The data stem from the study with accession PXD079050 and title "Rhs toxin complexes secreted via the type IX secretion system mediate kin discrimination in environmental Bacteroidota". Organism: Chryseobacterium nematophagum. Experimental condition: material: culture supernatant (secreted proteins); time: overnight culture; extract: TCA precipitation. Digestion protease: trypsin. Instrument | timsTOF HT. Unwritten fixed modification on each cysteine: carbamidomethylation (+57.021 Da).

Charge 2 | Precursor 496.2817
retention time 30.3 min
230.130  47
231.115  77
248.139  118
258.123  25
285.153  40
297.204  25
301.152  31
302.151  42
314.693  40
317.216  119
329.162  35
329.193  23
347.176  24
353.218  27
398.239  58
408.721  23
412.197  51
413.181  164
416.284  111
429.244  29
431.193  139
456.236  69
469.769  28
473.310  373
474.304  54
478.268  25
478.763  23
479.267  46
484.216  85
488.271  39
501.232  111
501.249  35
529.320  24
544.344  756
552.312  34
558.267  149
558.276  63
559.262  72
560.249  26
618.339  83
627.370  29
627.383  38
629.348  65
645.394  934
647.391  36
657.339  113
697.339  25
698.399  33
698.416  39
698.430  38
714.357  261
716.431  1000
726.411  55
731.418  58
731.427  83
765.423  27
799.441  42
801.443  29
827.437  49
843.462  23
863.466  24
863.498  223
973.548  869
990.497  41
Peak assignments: a2 at 248.139 | b2-H2O at 258.123 | internal-ATAG at 301.152 | y7-NH3++ at 314.693 | y3 at 317.216 | b3-H2O at 329.162 | b3 at 347.176 | y4 at 416.284 | b4-NH3 at 431.193 | y5 at 473.310 | b5-H2O at 501.249 | y6 at 544.344 | b6-H2O at 558.267 | y7-H2O at 627.383 | y7 at 645.394 | b7-H2O at 657.339 | y8-H2O at 698.416 | b8-H2O at 714.357 | y8 at 716.431 | b9-H2O at 827.437 | y9 at 863.498
Top hit: QFATAGVGLK
Confidence: secure, 99%
PTMs: none | Formula: C45H74N12O13 | Theoretical neutral mass: 990.5498 Da | Share of listed intensity explained: 62% | Cleavages seen: 7 of 9 | Taxon: Chryseobacterium nematophagum | Measured neutral mass: 990.549 Da | Order not shown by the fragments: G8-K10